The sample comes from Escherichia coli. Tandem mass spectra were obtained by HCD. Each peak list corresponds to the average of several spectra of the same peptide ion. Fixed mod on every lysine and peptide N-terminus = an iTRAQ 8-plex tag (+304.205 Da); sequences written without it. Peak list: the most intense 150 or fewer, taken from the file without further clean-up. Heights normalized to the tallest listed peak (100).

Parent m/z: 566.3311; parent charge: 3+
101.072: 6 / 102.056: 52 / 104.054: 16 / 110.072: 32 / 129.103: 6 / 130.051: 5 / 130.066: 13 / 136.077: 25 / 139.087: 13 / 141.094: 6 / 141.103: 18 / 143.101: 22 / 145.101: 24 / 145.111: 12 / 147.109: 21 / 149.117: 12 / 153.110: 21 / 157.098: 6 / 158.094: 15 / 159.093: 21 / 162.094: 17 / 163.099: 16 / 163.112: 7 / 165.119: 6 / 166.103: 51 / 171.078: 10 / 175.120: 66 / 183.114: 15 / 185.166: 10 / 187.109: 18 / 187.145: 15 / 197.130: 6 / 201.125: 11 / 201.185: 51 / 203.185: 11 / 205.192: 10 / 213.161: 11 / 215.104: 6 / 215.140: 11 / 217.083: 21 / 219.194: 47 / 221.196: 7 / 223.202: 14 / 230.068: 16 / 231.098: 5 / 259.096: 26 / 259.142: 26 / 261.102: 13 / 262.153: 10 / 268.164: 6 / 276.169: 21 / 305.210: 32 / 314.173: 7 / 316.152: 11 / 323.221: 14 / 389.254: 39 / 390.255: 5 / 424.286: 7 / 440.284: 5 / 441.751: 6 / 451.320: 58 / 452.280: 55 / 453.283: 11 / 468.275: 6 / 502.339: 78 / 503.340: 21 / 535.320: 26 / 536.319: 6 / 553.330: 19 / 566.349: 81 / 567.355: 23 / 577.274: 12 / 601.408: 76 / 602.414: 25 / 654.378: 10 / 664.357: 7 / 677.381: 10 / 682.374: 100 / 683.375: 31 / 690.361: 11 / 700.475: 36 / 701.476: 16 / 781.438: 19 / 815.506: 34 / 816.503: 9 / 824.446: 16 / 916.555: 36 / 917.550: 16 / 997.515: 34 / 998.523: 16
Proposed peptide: FTEVTDVVLITR, probability 0.99
Chemical formula: C70[13C]7H129N18[15N]O23; Matched intensity: 56%; Backbone bonds with an ion: 11 of 11; From protein: L-arabinose-binding periplasmic protein (araF, P02924); Residues: 303-314; Organism: Escherichia coli; Residues whose order the peaks leave open: none
Fragment annotation: 175.120 y1, 276.169 y2, 389.254 y3, 502.339 y4, 601.408 y5, 700.475 y6, 815.506 y7, 916.555 y8, 452.280 b1, 553.330 b2, 682.374 b3, 781.438 b4, 997.515 b6, 158.094 y1-NH3, 259.142 y2-NH3, 535.320 b2-H2O, 424.286 a1, 654.378 a3, 183.114 internal VT-H2O, 185.166 internal VL-CO, 187.109 internal DV-CO, 187.145 internal IT-CO, 197.130 internal IT-H2O, 201.125 internal VT, 213.161 internal VL, 215.104 internal DV, 215.140 internal IT, 217.083 internal TD, 231.098 internal TE, 314.173 internal DVV, 316.152 internal VTD, 102.056 immonium E, 305.210 tag ion, 390.255 y3 13C, 453.283 b1 13C, 503.340 y4 13C, 536.319 b2-H2O 13C, 602.414 y5 13C, 683.375 b3 13C, 701.476 y6 13C, 816.503 y7 13C, 917.550 y8 13C, 998.523 b6 13C